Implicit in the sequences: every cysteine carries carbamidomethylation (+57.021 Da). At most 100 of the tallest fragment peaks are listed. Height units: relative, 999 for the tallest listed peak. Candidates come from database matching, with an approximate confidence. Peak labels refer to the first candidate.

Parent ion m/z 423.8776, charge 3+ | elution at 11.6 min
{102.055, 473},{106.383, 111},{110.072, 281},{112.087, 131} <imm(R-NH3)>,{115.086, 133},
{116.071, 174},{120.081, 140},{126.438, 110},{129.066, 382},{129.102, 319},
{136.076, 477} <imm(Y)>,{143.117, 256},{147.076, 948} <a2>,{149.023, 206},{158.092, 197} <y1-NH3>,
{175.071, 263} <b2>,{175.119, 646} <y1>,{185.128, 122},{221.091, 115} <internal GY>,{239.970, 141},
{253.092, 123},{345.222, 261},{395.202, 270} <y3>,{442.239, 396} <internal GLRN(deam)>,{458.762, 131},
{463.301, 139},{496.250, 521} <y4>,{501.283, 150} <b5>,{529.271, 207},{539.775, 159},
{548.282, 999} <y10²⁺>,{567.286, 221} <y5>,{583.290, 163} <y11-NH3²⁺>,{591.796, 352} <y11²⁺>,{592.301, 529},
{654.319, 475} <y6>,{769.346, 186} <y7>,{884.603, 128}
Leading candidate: SSGLRN(deam)SATGYR
Assignment confidence: 98%
Modified residues: deamidation on N6 | Monoisotopic mass: 1268.6109 Da | Error: +0.0 ppm | Share of listed intensity explained: 59% | Backbone bonds with an ion: 8 of 11 | Taxon: Homo sapiens | Stretches of unproven order: G3-R5, G10-Y11

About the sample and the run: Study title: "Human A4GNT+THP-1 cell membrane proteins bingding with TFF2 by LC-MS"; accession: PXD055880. This one is from Homo sapiens. The sample: strain: THP-1; treatment: pull-down with TFF2-3xFlag bait; extract: Flag co-immunoprecipitation, excised SDS-PAGE band. Proteins were proteolysed with trypsin. Acquisition details: instrument Q Exactive HF, fragmentation HCD.